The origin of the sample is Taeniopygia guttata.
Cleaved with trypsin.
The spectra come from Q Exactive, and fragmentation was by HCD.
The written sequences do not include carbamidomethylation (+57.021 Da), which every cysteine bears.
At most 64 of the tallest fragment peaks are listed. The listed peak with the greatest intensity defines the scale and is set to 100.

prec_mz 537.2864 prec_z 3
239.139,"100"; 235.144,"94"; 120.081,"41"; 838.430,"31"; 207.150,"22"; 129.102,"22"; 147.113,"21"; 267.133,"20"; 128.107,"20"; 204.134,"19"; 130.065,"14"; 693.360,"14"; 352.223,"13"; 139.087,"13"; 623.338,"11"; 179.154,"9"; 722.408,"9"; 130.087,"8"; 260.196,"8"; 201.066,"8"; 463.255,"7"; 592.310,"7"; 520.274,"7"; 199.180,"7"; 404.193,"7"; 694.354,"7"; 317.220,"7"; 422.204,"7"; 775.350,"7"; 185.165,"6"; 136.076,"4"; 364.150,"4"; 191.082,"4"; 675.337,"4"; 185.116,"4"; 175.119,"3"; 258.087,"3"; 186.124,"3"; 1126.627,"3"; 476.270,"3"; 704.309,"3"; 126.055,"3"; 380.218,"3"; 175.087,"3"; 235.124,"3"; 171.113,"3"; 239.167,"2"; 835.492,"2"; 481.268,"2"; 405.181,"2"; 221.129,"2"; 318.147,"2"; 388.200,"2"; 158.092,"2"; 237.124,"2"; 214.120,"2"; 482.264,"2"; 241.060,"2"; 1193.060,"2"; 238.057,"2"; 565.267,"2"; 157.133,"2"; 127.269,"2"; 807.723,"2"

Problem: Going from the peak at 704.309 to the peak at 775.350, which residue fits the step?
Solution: The two peaks differ by 71.041; this matches alanine (A), residue mass 71.037.

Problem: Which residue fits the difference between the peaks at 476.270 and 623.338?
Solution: Subtraction gives 147.068, which matches the residue mass of phenylalanine (F) (147.068).

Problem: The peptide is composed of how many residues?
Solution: Peptide length = 14 residues.

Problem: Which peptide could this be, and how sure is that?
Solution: GTHFNFAIVFTDLK (99%)

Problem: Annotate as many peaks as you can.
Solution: Imm-F = 120.081; y1-H2O = 129.102; y1-NH3 = 130.087; y1 = 147.113; y2 = 260.196; y4 = 476.270; y5 = 623.338; b6 = 704.309; y6 = 722.408; b7 = 775.350; y7 = 835.492

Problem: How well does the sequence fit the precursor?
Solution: +4.6 ppm, based on a calculated m/z of 537.2840.

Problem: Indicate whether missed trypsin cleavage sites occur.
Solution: No, none.

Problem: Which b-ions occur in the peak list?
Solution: b6 and b7.